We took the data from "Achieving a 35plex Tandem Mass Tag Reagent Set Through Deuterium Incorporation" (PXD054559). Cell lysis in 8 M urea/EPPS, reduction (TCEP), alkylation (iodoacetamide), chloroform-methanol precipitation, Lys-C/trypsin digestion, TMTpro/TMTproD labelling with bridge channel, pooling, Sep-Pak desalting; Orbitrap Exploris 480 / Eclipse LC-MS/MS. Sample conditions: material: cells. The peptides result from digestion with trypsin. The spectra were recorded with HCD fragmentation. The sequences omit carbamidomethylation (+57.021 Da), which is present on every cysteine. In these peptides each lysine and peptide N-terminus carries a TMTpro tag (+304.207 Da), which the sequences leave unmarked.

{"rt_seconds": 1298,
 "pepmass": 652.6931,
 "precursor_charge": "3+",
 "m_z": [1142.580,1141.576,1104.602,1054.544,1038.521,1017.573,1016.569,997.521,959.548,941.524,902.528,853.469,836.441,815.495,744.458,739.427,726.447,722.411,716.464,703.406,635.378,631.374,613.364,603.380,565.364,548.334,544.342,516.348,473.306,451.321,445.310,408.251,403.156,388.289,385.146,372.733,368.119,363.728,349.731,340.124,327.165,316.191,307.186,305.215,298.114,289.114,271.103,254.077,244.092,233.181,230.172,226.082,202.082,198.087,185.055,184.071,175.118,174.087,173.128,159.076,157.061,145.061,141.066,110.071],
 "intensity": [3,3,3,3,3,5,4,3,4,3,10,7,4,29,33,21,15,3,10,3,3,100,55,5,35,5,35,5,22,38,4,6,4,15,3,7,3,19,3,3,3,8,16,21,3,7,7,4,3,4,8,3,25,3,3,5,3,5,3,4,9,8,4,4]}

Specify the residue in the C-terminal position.
Residue: lysine (K).

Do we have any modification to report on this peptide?
None.

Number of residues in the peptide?
Its length is 15 residues.

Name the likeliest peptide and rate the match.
{"PAASIASGGSNSSNK": "almost certain"}

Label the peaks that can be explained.
141.066 → internal-AS-H2O
145.061 → internal-SG
159.076 → internal-AS
174.087 → internal-SN-CO
184.071 → internal-SN-H2O
202.082 → internal-SN
271.103 → internal-SNS-H2O
289.114 → internal-SNS
305.215 → tag ion
403.156 → internal-NSSN
445.310 → a2+
451.321 → y1+
473.306 → b2+
516.348 → a3+
544.342 → b3+
548.334 → y2-NH3+
565.364 → y2+
603.380 → a4+
613.364 → b4-H2O+
631.374 → b4+
716.464 → a5+
726.447 → b5-H2O+
739.427 → y4+
744.458 → b5+
815.495 → b6+
836.441 → y5-NH3+
853.469 → y5+
902.528 → b7+
959.548 → b8+
997.521 → y7+
1016.569 → b9+
1017.573 → b9+ M+1
1054.544 → y8+
1141.576 → y9+
1142.580 → y9+ M+1

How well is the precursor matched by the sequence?
Calculated m/z: 652.6929; error: +0.3 ppm.

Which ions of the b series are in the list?
b2, b3, b4, b5, b6, b7, b8 and b9.